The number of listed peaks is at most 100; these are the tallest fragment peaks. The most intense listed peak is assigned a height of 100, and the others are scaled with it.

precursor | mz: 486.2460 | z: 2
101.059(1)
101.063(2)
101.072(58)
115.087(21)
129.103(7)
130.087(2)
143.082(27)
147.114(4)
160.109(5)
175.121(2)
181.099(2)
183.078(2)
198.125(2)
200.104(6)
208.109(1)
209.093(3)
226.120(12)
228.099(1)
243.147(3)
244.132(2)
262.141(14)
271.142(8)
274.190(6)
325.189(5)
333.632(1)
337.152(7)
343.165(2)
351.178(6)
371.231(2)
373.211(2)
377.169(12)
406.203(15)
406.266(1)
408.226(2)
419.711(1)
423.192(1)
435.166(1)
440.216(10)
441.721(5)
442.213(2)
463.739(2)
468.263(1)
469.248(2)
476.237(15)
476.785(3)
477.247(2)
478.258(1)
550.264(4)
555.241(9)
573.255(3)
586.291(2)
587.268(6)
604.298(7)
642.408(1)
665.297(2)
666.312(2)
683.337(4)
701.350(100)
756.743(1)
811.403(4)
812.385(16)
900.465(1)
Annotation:
147.114,y1
262.141,y2
377.169,y3
476.237,y4
604.298,y5
701.350,y6
351.178,y6(2+)
143.082,b2
271.142,b3
129.103,y1-18
130.087,y1-17
244.132,y2-18
586.291,y5-18
587.268,y5-17
683.337,y6-18
811.403,y7-18
812.385,y7-17
406.203,y7-18(2+)
441.721,y8-18(2+)
442.213,y8-17(2+)
115.087,a2
243.147,a3
198.125,int(QP-28)
200.104,int(AQ)
226.120,int(QP)
325.189,int(PQV)
343.165,int(QVD)
440.216,int(PQVD)
555.241,int(PQVDD)
101.072,Imm-Q
Peptide: AAQPQVDDK, probability 99%
Mods: none
Chemical formula: C40H66N12O16
Cleavages seen: 7 of 8
Protein match: Heat resistance protein YfdX1 (C3Y92_06055, A0A4P6HIE6)
Measured neutral mass: 970.477 Da
Order not fixed by the main ion series: none

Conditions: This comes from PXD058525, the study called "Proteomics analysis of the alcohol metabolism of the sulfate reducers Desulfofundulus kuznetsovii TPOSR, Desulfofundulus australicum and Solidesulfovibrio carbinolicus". Sample details: material: cells; genotype: wild type; treatment: electron donor: methanol; dose: 20 mM; medium: sulfate basal medium with cobalt and vitamin B12; time: mid-exponential phase. Digestion protease: trypsin. Precursors were fragmented using HCD; instrument: Orbitrap Exploris 480.